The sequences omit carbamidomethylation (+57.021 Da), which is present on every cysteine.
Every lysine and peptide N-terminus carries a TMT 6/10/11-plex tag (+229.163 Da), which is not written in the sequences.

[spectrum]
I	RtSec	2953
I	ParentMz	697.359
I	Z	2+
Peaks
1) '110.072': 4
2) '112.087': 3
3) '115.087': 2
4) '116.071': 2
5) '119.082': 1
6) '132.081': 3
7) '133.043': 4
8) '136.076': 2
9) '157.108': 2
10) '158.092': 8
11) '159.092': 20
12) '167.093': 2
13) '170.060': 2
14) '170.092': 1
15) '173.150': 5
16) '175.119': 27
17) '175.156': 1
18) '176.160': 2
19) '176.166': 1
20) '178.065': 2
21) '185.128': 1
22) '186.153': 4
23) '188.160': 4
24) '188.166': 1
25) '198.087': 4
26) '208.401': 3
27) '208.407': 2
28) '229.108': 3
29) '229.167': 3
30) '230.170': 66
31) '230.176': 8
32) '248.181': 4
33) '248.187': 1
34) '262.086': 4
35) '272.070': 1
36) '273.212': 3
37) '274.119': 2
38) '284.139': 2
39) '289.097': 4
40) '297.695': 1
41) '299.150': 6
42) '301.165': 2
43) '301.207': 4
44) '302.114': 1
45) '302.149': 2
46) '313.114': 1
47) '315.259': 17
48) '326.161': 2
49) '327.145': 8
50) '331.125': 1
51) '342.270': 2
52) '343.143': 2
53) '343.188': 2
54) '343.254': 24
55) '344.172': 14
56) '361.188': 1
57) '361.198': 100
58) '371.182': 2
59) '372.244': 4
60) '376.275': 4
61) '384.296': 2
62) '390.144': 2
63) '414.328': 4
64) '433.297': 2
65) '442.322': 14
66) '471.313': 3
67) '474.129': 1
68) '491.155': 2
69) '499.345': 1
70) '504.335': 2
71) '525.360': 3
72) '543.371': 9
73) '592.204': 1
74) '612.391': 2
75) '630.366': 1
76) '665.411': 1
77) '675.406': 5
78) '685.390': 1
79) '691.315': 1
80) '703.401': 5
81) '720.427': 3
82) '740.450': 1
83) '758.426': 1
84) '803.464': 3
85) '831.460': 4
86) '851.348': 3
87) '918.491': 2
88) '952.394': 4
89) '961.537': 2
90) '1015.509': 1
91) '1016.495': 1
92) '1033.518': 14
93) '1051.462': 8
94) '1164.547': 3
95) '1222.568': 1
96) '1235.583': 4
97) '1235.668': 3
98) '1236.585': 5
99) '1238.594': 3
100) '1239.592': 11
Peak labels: 175.119 [y1 +R] | 361.198 [y2 +W] | 691.315 [y5 +QSD] | 851.348 [y6 +C] | 952.394 [y7 +T] | 1051.462 [y8 +V] | 343.254 [b1 +I] | 442.322 [b2 +V] | 543.371 [b3 +T] | 703.401 [b4 +C] | 831.460 [b5 +Q] | 918.491 [b6 +S] | 1033.518 [b7 +D] | 157.108 [y1-H2O] | 158.092 [y1-NH3] | 343.188 [y2-H2O] | 344.172 [y2-NH3] | 525.360 [b3-H2O] | 685.390 [b4-H2O] | 1015.509 [b7-H2O] | 1016.495 [b7-NH3] | 315.259 [a1] | 414.328 [a2] | 675.406 [a4] | 803.464 [a5] | 262.086 [int(TC)] | 274.119 [int(DW-CO)] | 289.097 [int(CQ)] | 302.114 [int(DW)] | 313.114 [int(QSD-H2O)] | 331.125 [int(QSD)] | 390.144 [int(TCQ)] | 491.155 [int(CQSD)] | 112.087 [imm(R-NH3)] | 133.043 [imm(C(cam))] | 159.092 [imm(W)] | 230.170 [whole tag]
Candidate peptides:
  IVTCQSDWR (prob. 99%)
Formula: C57[13C]4H97N16[15N]O18S
Bonds covered: 8 of 8
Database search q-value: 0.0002
Protein match: Transmembrane protein 87A (TMEM87A, Q8NBN3)
Position in protein: 428-436
Species: Homo sapiens
Neutral mass: 1392.703 Da

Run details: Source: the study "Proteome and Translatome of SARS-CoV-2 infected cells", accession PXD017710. The sample was sourced from Homo sapiens. Recorded for this sample: run type: fraction series; material: cells; fraction: 5. Digest: trypsin. Precursors were fragmented using HCD; instrument: Q Exactive HF.